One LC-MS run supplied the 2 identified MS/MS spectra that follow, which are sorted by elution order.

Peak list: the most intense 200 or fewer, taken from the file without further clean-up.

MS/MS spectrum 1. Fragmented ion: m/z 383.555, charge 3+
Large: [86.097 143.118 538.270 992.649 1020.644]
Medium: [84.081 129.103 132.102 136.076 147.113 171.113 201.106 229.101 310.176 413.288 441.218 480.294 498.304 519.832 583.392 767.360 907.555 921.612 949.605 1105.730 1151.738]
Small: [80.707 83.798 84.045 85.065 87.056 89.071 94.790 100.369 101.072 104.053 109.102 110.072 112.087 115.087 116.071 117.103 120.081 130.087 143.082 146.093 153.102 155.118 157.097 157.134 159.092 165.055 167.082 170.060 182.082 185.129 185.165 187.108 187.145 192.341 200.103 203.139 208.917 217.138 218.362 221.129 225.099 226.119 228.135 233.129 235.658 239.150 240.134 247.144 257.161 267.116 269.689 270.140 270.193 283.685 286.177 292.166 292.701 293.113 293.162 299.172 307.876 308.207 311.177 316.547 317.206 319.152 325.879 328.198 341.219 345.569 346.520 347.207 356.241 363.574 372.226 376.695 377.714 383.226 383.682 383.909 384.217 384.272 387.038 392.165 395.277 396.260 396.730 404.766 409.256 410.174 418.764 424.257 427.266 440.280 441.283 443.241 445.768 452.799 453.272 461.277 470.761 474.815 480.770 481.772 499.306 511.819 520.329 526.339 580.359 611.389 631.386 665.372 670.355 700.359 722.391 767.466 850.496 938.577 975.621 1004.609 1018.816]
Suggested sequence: AVQKAIPMYK (confidence 99%)
Mods: none
Fragment ions: 84.05 (imm(Q-NH3)), 84.08 (imm(K-NH3)), 86.10 (imm(L/I)), 101.07 (imm(Q)), 104.05 (imm(M)), 129.10 (y1-H2O), 130.09 (y1-NH3), 136.08 (imm(Y)), 143.12 (a2), 147.11 (y1), 153.10 (b2-H2O), 171.11 (b2), 292.17 (y2-H2O), 299.17 (b3), 310.18 (y2), 311.18 (y2 iso1), 328.20 (int QKA), 392.17 (int PMY), 409.26 (b4-H2O), 427.27 (b4), 441.22 (y3), 441.28 (int QKAI), 480.29 (b5-H2O), 498.30 (b5), 499.31 (b5 iso1), 538.27 (y4), 583.39 (a6), 611.39 (b6), 722.39 (y6)

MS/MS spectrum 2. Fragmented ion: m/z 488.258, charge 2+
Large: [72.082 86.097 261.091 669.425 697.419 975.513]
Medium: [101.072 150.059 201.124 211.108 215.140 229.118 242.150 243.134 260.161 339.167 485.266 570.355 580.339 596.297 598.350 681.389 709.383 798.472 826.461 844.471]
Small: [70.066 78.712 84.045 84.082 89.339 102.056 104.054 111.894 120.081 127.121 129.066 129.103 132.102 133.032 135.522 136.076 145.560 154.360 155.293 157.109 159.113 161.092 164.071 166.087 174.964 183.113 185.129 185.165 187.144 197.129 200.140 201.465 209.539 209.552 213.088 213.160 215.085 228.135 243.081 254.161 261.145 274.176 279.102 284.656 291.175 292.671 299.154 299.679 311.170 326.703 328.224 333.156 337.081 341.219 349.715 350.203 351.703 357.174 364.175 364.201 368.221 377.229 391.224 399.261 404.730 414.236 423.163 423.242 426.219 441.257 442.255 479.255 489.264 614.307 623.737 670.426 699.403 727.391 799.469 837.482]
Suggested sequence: RPCKIVEM (confidence 99%)
Mods: none
Fragment ions: 70.07 (imm(P)), 72.08 (imm(V)), 84.05 (imm(E-H2O)), 84.08 (imm(K-NH3)), 86.10 (imm(L/I)), 102.06 (imm(E)), 104.05 (imm(M)), 150.06 (y1), 243.13 (b4^2), 254.16 (b2), 261.09 (y2-H2O), 279.10 (y2), 299.68 (b5^2), 357.17 (b3), 404.73 (b7-H2O^2), 479.26 (parent-H2O^2), 485.27 (b4), 570.36 (a5), 580.34 (b5-H2O), 598.35 (b5), 669.43 (a6), 670.43 (a6 iso1), 697.42 (b6), 798.47 (a7), 799.47 (a7 iso1), 826.46 (b7), 975.51 (parent)

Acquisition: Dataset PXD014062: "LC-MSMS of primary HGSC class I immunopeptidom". Sampled organism(s): Homo sapiens. Survey of the MHC class I immunopeptidome of primary high-grade serous ovarian cancer tumors to find tumor-specific antigens, including those from non-exonic and aberrantly expressed sequences. Each tumor was analysed separately, with some tumors injected twice; there are no treatment or control groups. Tumor homogenized in CHAPS lysis buffer; MHC class I peptides immunoprecipitated with W6/32 antibody beads, dried; nano-LC C18 56-min gradient on Q Exactive HF, data-dependent top-20 MS/MS. Conditions of this sample: material: ovarian tumor tissue; clinical group: high-grade serous ovarian carcinoma; extract: MHC class I immunoprecipitated peptides (W6/32). Enzyme field: none; sample not digested. The peptides were measured on Q Exactive HF.